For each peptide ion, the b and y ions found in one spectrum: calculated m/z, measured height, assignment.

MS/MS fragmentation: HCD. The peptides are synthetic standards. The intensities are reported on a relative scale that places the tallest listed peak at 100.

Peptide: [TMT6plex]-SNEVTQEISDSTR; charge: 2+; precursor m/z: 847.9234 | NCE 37
BEGIN PEAKS
175.1190 36 (y1)
276.1666 8 (y2)
317.2022 19 (b1)
363.1987 100 (y3)
431.2452 15 (b2)
478.2256 7 (y4)
560.2878 61 (b3)
565.2576 11 (y5)
659.3562 43 (b4)
678.3417 22 (y6)
760.4039 22 (b5)
807.3843 8 (y7)
888.4624 21 (b6)
935.4429 8 (y8)
1017.5050 40 (b7)
1036.4906 22 (y9)
1130.5891 9 (b8)
1135.5590 17 (y10)
1217.6211 3 (b9)
1264.6016 7 (y11)
1332.6481 14 (b10)
1378.6445 10 (y12)
1419.6801 2 (b11)
END PEAKS

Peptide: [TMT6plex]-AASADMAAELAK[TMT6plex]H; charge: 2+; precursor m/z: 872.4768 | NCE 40
BEGIN PEAKS
156.0768 40 (y1)
301.2073 62 (b1)
372.2444 34 (b2)
459.2765 26 (b3)
513.3347 31 (y2)
530.3136 15 (b4)
584.3718 22 (y3)
645.3405 100 (b5)
697.4558 12 (y4)
776.3810 38 (b6)
794.9421 9 (b12^2)
847.4181 41 (b7)
897.5355 6 (y6)
918.4553 32 (b8)
1047.4978 51 (b9)
1099.6132 10 (y8)
1160.5819 15 (b10)
1231.6190 12 (b11)
END PEAKS

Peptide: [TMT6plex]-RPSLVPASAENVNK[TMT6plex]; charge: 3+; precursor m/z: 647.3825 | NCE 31
BEGIN PEAKS
285.6817 1 (b3^2)
295.1972 3 (y3^2)
342.2237 4 (b4^2)
352.2186 2 (y4^2)
376.2757 34 (y1)
386.2713 5 (b1)
391.7579 28 (b5^2)
416.7399 1 (y5^2)
440.2843 13 (b6^2)
475.8029 22 (b7^2)
490.3187 100 (y2)
519.3189 37 (b8^2)
554.8375 35 (b9^2)
579.8195 18 (y9^2)
589.3871 28 (y3)
619.3588 76 (b10^2)
676.3802 65 (b11^2)
683.4402 3 (b4)
703.4300 31 (y4)
725.9144 23 (b12^2)
782.5086 18 (b5)
782.9359 7 (b13^2)
832.4726 11 (y5)
903.5097 4 (y6)
950.5984 4 (b7)
990.5417 4 (y7)
1037.6305 2 (b8)
1061.5789 1 (y8)
1108.6676 3 (b9)
1158.6316 5 (y9)
1237.7102 3 (b10)
END PEAKS

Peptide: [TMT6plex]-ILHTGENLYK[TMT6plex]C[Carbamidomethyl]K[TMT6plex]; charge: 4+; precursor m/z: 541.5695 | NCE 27
BEGIN PEAKS
268.6568 1 (y2^2)
297.2023 38 (b3^2)
343.2543 3 (b1)
347.7261 33 (b4^2)
352.8807 1 (y4^3)
376.2368 12 (b5^2)
376.2757 3 (y1)
390.5754 2 (y5^3)
428.5897 1 (y6^3)
440.7581 34 (b6^2)
447.2858 28 (y3^2)
456.3383 23 (b2)
497.7796 33 (b7^2)
524.2936 29 (y9^3)
528.8174 100 (y4^2)
536.3064 17 (y2)
543.3239 16 (b10^3)
554.3217 31 (b8^2)
569.9799 4 (y10^3)
585.3595 31 (y5^2)
593.3973 37 (b3)
596.6675 3 (b11^3)
635.8533 3 (b9^2)
642.3809 44 (y6^2)
706.9022 19 (y7^2)
735.4130 60 (y8^2)
785.9368 32 (y9^2)
END PEAKS

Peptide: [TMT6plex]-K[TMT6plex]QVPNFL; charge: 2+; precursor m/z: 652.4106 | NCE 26
BEGIN PEAKS
279.1703 6 (y2)
393.2133 2 (y3)
456.3076 6 (b4^2)
490.2660 51 (y4)
513.3290 66 (b5^2)
586.8632 100 (b6^2)
589.3344 4 (y5)
715.4867 13 (b2)
814.5551 59 (b3)
1025.6508 5 (b5)
END PEAKS

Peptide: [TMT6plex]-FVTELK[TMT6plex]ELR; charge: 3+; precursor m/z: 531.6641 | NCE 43
BEGIN PEAKS
175.1190 100 (y1)
288.2030 60 (y2)
377.2386 45 (b1)
387.7554 3 (y4^2)
417.2456 7 (y3)
444.2974 23 (y5^2)
476.3070 28 (b2)
508.8187 4 (y6^2)
559.3425 22 (y7^2)
577.3547 15 (b3)
588.8733 35 (b6^2)
608.8768 19 (y8^2)
653.3946 43 (b7^2)
706.3973 32 (b4)
709.9366 17 (b8^2)
774.5035 3 (y4)
819.4814 8 (b5)
887.5876 3 (y5)
1016.6302 2 (y6)
1117.6779 7 (y7)
1216.7462 4 (y8)
END PEAKS

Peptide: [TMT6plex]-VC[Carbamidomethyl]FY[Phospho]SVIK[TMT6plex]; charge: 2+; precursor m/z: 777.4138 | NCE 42
BEGIN PEAKS
329.2386 64 (b1)
376.2757 100 (y1)
489.2693 37 (b2)
489.3598 46 (y2)
588.4282 14 (y3)
636.3377 26 (b3)
675.4603 22 (y4)
879.3674 14 (b4)
918.4899 7 (y5)
966.3994 16 (b5)
1065.4678 15 (b6)
1178.5519 7 (b7)
1225.5890 3 (y7)
END PEAKS

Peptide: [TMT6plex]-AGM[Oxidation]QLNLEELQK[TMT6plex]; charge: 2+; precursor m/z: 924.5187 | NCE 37
BEGIN PEAKS
301.2073 52 (b1)
358.2288 39 (b2)
376.2757 100 (y1)
504.3343 70 (y2)
505.2642 13 (b3)
617.4184 61 (y3)
633.3228 17 (b4)
746.4610 48 (y4)
860.4498 13 (b6)
875.5035 43 (y5)
973.5338 9 (b7)
988.5876 26 (y6)
1102.6306 43 (y7)
1215.7146 22 (y8)
1231.6190 9 (b9)
1343.7732 13 (y9)
END PEAKS

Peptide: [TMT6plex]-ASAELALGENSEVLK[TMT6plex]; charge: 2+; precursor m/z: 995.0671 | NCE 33
BEGIN PEAKS
301.2073 30 (b1)
376.2757 100 (y1)
388.2393 19 (b2)
459.2765 26 (b3)
489.3598 42 (y2)
588.3190 99 (b4)
588.4282 42 (y3)
701.4031 62 (b5)
772.4402 84 (b6)
804.5028 8 (y5)
885.5243 48 (b7)
918.5458 28 (y6)
1047.5884 8 (y7)
1071.5884 24 (b9)
1104.6099 71 (y8)
1185.6312 8 (b10)
1217.6938 32 (y9)
1288.7310 39 (y10)
1500.7743 22 (b13)
1613.8584 11 (b14)
END PEAKS

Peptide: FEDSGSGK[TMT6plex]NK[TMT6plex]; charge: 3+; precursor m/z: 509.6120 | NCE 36
BEGIN PEAKS
277.1183 19 (b2)
376.2757 8 (y1)
392.1452 7 (b3)
424.2919 4 (y3^2)
452.8026 18 (y4^2)
490.3187 7 (y2)
496.3187 15 (y5^2)
524.8294 31 (y6^2)
568.3454 59 (y7^2)
625.8589 100 (y8^2)
690.3802 25 (y9^2)
END PEAKS

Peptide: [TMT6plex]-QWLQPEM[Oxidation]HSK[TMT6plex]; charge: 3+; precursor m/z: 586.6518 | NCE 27
BEGIN PEAKS
300.6870 25 (y3^2)
358.2288 7 (b1)
374.2047 36 (y4^2)
376.2757 18 (y1)
463.3078 40 (y2)
487.2523 100 (y6^2)
544.3081 13 (b2)
551.2816 2 (y7^2)
600.3667 33 (y3)
607.8237 2 (y8^2)
648.3239 13 (b8^2)
657.3922 22 (b3)
691.8398 7 (b9^2)
700.8633 5 (y9^2)
747.4021 7 (y4)
785.4507 56 (b4)
876.4446 2 (y5)
973.4974 7 (y6)
1011.5461 11 (b6)
1158.5815 4 (b7)
END PEAKS

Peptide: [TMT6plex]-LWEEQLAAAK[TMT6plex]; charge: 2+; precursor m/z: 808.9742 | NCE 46
BEGIN PEAKS
343.2543 100 (b1)
376.2757 36 (y1)
447.3128 27 (y2)
518.3500 22 (y3)
529.3336 33 (b2)
589.3871 18 (y4)
658.3762 41 (b3)
702.4711 7 (y5)
787.4188 33 (b4)
830.5297 2 (y6)
915.4774 28 (b5)
959.5723 1 (y7)
1028.5614 7 (b6)
1099.5985 4 (b7)
END PEAKS